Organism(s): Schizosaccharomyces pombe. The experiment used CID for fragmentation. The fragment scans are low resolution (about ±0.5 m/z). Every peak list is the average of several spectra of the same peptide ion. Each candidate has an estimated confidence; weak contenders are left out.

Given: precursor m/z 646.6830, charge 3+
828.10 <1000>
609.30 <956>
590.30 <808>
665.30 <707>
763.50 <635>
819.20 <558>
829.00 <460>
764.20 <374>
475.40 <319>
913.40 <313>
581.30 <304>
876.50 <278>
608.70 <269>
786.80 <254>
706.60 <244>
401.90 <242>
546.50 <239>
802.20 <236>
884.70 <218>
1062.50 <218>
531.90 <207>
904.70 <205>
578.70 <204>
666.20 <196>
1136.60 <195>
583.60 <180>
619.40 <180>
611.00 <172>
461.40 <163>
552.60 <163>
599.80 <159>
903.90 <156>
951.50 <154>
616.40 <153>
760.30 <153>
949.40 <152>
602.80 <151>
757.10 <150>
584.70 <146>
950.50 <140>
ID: LGIENLHVIFHGFSQAR (99%)
PTMs: none; Bonds covered: 10 of 16; Organism: Schizosaccharomyces pombe; Order taken from the database: L6-H7, G12-R17
Ions assigned: {"401.90": "y7^2", "475.40": "y8^2", "531.90": "y9^2", "552.60": "y14^3", "581.30": "y10^2", "590.30": "y15^3 or y5-18", "609.30": "y16^3", "665.30": "y6", "666.20": "y6+i", "706.60": "y12^2", "760.30": "b7-17", "763.50": "y13^2", "828.10": "y14^2", "876.50": "b8", "884.70": "y15^2", "903.90": "y16-18^2", "913.40": "y16^2", "949.40": "y8", "1062.50": "y9", "1136.60": "b10"}